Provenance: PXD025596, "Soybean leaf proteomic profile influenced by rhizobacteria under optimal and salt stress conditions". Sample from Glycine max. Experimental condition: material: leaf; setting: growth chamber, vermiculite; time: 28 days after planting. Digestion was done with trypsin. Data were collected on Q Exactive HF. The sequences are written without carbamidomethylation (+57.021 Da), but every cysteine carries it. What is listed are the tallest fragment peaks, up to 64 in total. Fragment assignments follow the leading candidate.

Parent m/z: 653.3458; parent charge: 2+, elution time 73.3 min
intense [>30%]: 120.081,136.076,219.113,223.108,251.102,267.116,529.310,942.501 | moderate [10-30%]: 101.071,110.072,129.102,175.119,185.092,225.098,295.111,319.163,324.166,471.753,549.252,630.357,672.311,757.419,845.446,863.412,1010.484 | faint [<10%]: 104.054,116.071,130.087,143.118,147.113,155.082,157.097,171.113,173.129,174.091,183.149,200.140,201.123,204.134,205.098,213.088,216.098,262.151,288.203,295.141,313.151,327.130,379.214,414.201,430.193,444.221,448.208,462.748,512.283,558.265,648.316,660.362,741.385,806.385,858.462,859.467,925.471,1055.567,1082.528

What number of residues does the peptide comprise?
Number of residues: 12.

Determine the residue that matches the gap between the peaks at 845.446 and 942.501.
Gap of 97.055 observed, consistent with residue mass 97.053 for proline (P).

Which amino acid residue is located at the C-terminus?
R, arginine.

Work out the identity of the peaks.
175.119 (y1 +R); 288.203 (y2 +L); 529.310 (y5 +PSG); 630.357 (y6 +T); 845.446 (y8 +SQ); 942.501 (y9 +P); 471.753 (y9 2+); 251.102 (b2 +SY); 512.283 (y5-NH3); 741.385 (y7-NH3); 925.471 (y9-NH3); 462.748 (y9-H2O 2+); 223.108 (a2); 143.118 (int(GL-CO)); 157.097 (int(PS-CO)); 171.113 (int(GL)); 185.092 (int(PS)); 216.098 (int(SQ)); 295.141 (int(PSQ-H2O)); 313.151 (int(PSQ)); 414.201 (int(PSQT)); 101.071 (immonium Q); 136.076 (immonium Y)

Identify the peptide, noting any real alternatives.
SYLPSQTPSGLR
Conf.: very strong, 99%
Runners-up: none
Probable second peptide in the scan: YMFGGTVTEDGK/2 at m/z 652.79, with 147.113 (y1); 204.134 (y2); 295.111 (b2); 319.163 (y3); 549.252 (y5); 648.316 (y6); 806.385 (y8); 863.412 (y9); 1010.484 (y10)